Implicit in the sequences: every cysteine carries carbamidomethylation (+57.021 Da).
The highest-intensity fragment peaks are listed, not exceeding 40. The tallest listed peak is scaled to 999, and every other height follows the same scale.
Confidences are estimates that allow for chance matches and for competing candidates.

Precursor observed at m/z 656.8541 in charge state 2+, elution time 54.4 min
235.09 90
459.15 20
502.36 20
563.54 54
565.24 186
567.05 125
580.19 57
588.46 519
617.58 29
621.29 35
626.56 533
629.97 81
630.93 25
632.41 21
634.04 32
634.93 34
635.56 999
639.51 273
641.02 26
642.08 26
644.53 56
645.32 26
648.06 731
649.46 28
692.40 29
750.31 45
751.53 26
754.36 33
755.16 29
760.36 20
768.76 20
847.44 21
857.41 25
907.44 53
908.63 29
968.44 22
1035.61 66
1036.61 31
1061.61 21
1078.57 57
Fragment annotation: 502.36: y4; 760.36: y6; 1078.57: y8; 588.46: y9^2; 235.09: b2; 1061.61: y8-NH3; 648.06: precursor-H2O^2
Interpretation: HPK[Carbamyl]FEEILTR - very likely
Modified residues: carbamylation on K3 | Molecular formula: C59H93N17O17 | Calculated mass: 1311.6935 Da | Mass error: +0.1 ppm | Explained intensity: 32% | Protein's organism: Mus musculus | Observed mass: 1311.694 Da | Order taken from the database: K3-F4, I7-R10

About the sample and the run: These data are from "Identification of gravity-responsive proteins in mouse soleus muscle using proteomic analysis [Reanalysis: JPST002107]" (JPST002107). The biological source of the sample is Mus musculus. Experimental condition: strain: C57BL/6J; material: soleus muscle; treatment: hypergravity. Proteins were proteolysed with trypsin. Spectrometer: LTQ Orbitrap Elite. Fragment masses are of low resolution, good to about 0.5 m/z.